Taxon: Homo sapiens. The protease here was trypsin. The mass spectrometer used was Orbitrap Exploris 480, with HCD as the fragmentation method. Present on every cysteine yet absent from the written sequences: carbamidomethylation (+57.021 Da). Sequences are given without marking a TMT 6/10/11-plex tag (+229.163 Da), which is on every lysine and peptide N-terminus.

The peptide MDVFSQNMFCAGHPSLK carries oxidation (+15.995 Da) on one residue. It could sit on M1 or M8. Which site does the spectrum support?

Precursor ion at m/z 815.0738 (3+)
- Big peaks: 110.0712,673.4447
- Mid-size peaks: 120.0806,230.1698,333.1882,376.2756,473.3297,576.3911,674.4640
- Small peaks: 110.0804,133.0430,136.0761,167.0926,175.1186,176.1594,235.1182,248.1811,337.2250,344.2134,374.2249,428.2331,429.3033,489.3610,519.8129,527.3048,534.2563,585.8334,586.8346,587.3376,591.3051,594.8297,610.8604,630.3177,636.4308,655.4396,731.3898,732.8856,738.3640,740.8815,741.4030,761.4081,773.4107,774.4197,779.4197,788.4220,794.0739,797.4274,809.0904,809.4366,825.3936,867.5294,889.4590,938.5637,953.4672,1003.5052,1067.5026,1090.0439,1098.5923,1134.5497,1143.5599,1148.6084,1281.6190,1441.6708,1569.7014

b3 at 591.3051, b4 at 738.3640 and b7 at 1067.5026 can be matched with the modification on M1, but not with it on M8. The peptide is M[Oxidation]DVFSQNMFCAGHPSLK, with the modification on M1.

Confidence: high
Marked peaks: y1 = 376.2756, y2 = 489.3610, y3 = 576.3911, y4 = 673.4447, y4++ = 337.2250, y6 = 867.5294, y7 = 938.5637, y8 = 1098.5923, b3 = 591.3051, b4 = 738.3640, b5 = 825.3936, b6 = 953.4672, b7 = 1067.5026, y4-H2O = 655.4396, b2-CH4SO = 428.2331, b3-CH4SO = 527.3048, b5-CH4SO = 761.4081, b6-CH4SO = 889.4590, b7-CH4SO = 1003.5052, b8-CH4SO = 1134.5497, b9-CH4SO = 1281.6190, b12-CH4SO = 1569.7014, int. HP = 235.1182, imm(H) = 110.0712, imm(F) = 120.0806, imm(C(cam)) = 133.0430, cleaved tag = 230.1698